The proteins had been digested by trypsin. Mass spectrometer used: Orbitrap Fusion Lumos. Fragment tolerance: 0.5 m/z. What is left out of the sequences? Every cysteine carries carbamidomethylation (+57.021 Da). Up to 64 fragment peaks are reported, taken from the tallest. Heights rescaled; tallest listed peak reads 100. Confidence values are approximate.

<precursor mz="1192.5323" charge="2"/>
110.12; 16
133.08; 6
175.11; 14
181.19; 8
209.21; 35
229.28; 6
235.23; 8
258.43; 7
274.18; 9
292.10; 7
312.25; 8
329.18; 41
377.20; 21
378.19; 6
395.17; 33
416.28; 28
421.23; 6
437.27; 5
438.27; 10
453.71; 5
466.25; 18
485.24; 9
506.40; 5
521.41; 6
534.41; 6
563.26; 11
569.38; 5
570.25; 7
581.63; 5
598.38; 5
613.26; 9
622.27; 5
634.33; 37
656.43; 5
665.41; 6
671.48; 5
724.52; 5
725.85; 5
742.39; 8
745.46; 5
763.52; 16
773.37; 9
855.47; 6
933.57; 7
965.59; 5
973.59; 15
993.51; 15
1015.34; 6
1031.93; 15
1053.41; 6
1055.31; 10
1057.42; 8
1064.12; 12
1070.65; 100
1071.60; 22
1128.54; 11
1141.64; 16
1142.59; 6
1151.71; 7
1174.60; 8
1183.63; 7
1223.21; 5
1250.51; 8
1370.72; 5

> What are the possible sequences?
CPHAM[+15.9949]EICNNAPPLEAFSPGR (99%)

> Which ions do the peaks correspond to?
H immonium 110.12; a1 133.08; y1 175.11; y3-NH3 312.25; y3 329.18; b3-H2O 377.20; b3 395.17; y4 416.28; a4 438.27; b4 466.25; y5 563.26; b5 613.26; b10++ 622.27; y6 634.33; b6 742.39; y7-H2O 745.46; y7 763.52; b7 855.47; y9 973.59; b8 1015.34; y19++ 1064.12; y10 1070.65; y10 iso1 1071.60; y11 1141.64; y11 iso1 1142.59; prec-H2O++ 1183.63

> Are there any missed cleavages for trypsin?
No missed sites.

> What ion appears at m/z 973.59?
m/z: 973.59 | Ion: y9 | Description: the last 9 residues (PLEAFSPGR), charge 1+

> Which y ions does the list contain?
y1, y3, y4, y5, y6, y7, y9, y10, y11 and y19.

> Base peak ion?
The ion at m/z 1070.65 is y10, corresponding to the last 10 residues (PPLEAFSPGR), charge 1+.